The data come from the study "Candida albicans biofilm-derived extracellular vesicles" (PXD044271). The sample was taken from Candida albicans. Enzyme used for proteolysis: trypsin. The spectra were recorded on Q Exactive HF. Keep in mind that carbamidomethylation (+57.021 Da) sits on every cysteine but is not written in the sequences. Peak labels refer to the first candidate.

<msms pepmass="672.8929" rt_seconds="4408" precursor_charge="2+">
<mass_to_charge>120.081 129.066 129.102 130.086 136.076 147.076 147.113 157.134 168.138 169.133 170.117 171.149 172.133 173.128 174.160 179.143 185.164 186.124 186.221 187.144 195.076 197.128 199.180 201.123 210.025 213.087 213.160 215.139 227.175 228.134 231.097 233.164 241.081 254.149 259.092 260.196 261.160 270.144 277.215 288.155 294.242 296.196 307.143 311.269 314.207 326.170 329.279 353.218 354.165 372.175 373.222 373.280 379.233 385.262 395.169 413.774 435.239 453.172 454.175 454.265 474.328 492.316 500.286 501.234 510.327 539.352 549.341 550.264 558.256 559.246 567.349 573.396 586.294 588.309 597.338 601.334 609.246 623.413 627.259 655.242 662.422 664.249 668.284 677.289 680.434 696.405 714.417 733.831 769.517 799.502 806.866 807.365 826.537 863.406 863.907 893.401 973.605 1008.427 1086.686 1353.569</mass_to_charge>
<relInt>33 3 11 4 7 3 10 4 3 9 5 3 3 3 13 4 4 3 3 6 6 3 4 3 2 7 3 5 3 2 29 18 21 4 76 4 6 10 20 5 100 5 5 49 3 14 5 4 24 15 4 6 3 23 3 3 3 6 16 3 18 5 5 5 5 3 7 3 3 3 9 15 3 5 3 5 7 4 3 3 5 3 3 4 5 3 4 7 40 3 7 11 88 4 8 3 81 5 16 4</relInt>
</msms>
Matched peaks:
147.113 y1
260.196 y2
373.280 y3
474.328 y4
573.396 y5
769.517 y7
385.262 y7^2
826.537 y8
413.774 y8^2
973.605 y9
1086.686 y10
259.092 b2
372.175 b3
129.102 y1-18
130.086 y1-17
241.081 b2-18
354.165 b3-18
501.234 b4-18
558.256 b5-18
231.097 a2
169.133 int. PV-28
173.128 int. VT-28
187.144 int. TL-28
197.128 int. PV
199.180 int. LI-28
201.123 int. VT
215.139 int. TL
227.175 int. LI
233.164 int. IF-28
254.149 int. GPV
261.160 int. IF
296.196 int. PVV
314.207 int. VTL
353.218 int. GPVV
510.327 int. PVVTL
623.413 int. PVVTLI
120.081 imm(F)
Ranking:
1) EEIFGPVVTLIK (secure, 99%)
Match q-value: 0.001
Species: Candida albicans
Measured neutral mass: 1343.771 Da
Residues whose order the peaks leave open: P6-V7